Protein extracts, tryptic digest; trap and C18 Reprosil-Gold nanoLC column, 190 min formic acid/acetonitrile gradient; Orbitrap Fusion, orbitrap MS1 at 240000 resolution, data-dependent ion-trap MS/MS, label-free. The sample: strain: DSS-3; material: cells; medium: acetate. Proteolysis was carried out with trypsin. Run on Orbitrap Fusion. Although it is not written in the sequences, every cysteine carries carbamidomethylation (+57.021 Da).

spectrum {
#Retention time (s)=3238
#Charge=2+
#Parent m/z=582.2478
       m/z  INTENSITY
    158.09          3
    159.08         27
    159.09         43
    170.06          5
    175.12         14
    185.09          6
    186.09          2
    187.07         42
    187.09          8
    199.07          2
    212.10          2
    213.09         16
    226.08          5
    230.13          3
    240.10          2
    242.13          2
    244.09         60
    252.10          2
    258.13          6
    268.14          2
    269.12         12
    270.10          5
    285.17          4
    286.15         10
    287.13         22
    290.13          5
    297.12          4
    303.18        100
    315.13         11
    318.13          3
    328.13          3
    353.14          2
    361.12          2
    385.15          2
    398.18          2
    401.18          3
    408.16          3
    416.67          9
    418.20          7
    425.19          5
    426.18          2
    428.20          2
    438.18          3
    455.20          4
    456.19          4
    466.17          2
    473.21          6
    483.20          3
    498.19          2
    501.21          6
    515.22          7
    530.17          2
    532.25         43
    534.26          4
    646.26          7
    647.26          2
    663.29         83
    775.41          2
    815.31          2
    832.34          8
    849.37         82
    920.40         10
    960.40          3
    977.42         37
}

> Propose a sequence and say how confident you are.
GEGAWMNDQR, 99%

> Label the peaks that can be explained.
158.09	y1-NH3+
159.08	a2+
159.09	immonium W
175.12	y1+
187.07	b2+
226.08	b3-H2O+
230.13	int(AW-CO)
244.09	b3+
258.13	int(AW)
285.17	y2-H2O+
286.15	y2-NH3+
287.13	a4+
290.13	int(WM-CO)
297.12	b4-H2O+
303.18	y2+
315.13	b4+
318.13	int(WM)
361.12	int(MND)
401.18	y3-NH3+
416.67	y6-NH3++
418.20	y3+
425.19	y6++
473.21	a5+
483.20	b5-H2O+
501.21	b5+
515.22	y4-NH3+
532.25	y4+
646.26	y5-NH3+
663.29	y5+
832.34	y6-NH3+
849.37	y6+
920.40	y7+
960.40	y8-NH3+
977.42	y8+

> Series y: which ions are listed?
y1, y2, y3, y4, y5, y6, y7 and y8.